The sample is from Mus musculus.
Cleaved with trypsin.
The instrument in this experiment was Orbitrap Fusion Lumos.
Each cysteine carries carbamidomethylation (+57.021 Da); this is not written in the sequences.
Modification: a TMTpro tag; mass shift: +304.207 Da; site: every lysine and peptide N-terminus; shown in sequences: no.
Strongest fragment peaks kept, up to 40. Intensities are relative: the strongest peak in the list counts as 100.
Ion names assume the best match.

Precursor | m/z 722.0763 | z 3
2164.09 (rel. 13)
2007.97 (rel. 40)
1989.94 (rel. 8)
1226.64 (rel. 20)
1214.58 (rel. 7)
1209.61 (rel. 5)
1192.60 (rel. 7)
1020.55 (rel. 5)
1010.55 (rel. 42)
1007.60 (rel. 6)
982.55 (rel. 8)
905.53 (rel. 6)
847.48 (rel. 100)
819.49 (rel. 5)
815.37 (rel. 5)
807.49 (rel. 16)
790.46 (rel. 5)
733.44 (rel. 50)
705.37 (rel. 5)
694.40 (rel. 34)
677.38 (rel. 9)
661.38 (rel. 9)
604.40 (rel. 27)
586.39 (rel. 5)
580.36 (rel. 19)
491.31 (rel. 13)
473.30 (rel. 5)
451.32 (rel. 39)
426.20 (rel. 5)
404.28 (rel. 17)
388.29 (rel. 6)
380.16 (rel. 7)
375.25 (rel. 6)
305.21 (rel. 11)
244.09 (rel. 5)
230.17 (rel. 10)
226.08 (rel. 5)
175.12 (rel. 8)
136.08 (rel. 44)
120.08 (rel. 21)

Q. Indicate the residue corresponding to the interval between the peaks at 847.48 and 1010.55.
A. The peaks are 163.07 apart, matching tyrosine (Y) with residue mass 163.06.

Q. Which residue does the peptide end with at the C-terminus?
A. Lysine (K)

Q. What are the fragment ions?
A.
451.32  y1
580.36  y2
694.40  y3
807.49  y4
1007.60  y6
404.28  b1
491.31  b2
604.40  b3
733.44  b4
847.48  b5
1010.55  b6
677.38  y3-NH3
790.46  y4-NH3
473.30  b2-H2O
586.39  b3-H2O
1226.64  b8-H2O
819.49  a5
982.55  a6
226.08  int EN-H2O
244.09  int EN
120.08  imm(F)
136.08  imm(Y)
305.21  tag ion

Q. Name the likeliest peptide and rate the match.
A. VSLENYFSLLNEK [confident]

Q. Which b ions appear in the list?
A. b1, b2, b3, b4, b5 and b6.